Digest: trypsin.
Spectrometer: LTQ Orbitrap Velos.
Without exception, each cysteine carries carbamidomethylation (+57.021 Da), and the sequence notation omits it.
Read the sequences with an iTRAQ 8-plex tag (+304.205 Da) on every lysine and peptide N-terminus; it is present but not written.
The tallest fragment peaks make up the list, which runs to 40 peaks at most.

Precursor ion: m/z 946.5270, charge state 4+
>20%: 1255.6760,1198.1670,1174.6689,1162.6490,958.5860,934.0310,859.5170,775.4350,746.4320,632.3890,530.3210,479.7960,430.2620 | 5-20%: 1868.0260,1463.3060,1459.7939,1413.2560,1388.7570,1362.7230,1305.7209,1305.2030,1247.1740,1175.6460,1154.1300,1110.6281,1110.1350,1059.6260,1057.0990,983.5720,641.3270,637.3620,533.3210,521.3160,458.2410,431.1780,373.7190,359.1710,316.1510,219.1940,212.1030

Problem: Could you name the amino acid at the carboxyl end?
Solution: Serine, i.e. S.

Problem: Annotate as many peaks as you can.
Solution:
y6: 641.3270
y14^2+: 934.0310
y15^2+: 983.5720
y16^2+: 1057.0990
y18^2+: 1162.6490
y18^3+: 775.4350
y19^2+: 1198.1670
y20^2+: 1255.6760
y21^2+: 1305.2030
y22^2+: 1362.7230
y23^2+: 1413.2560
b2: 533.3210
b3: 632.3890
b4: 746.4320
b5: 859.5170
b6: 958.5860
b7: 1059.6260
b8: 1174.6689
b10: 1388.7570
b11: 1459.7939
y3-18: 316.1510
y18-17^2+: 1154.1300
y20-17^2+: 1247.1740
internal PN: 212.1030
internal PNF: 359.1710
internal TDVD: 431.1780
internal PNFV: 458.2410

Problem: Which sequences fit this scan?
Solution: DLVNLVTDVDAPNFVPVKDILQQHGLLDS [99%]

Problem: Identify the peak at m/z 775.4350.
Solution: At m/z 775.4350: y18^3+, corresponding to the last 18 residues (PNFVPVKDILQQHGLLDS), charge 3+.

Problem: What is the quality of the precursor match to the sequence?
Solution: Calculation gives m/z 946.5252, hence an error of +1.9 ppm.